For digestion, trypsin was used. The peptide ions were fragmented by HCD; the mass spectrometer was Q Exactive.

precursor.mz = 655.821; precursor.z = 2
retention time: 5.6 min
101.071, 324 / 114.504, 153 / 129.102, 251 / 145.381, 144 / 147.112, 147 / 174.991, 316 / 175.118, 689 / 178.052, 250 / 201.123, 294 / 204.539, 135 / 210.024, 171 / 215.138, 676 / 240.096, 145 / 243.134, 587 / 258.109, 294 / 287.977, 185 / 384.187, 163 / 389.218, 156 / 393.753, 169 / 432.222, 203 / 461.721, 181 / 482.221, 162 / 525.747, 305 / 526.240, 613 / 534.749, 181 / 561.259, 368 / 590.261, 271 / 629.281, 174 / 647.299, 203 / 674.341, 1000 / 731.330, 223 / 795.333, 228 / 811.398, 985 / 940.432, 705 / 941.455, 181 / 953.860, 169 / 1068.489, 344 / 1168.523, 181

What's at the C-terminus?
Arginine (R).

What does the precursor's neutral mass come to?
(m/z − 1.00728) × 2 = 1309.627 Da.

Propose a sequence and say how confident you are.
LEQEHLEQER
Confidence: 0.99
Other contenders: n/a

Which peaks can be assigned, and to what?
imm Q (101.071), y1 (175.118), a2 (215.138), internal EQ-H2O (240.096), b2 (243.134), internal EQ (258.109), y3 (432.222), y7-H2O++ (461.721), b4-H2O (482.221), y8-H2O++ (525.747), y8-NH3++ (526.240), y8++ (534.749), y4 (561.259), y9-H2O++ (590.261), prec-NH3++ (647.299), y5 (674.341), y6 (811.398), y7 (940.432), y8 (1068.489)

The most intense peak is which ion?
What appears at m/z 674.341 is y5, namely the last 5 residues (LEQER), charge 1+.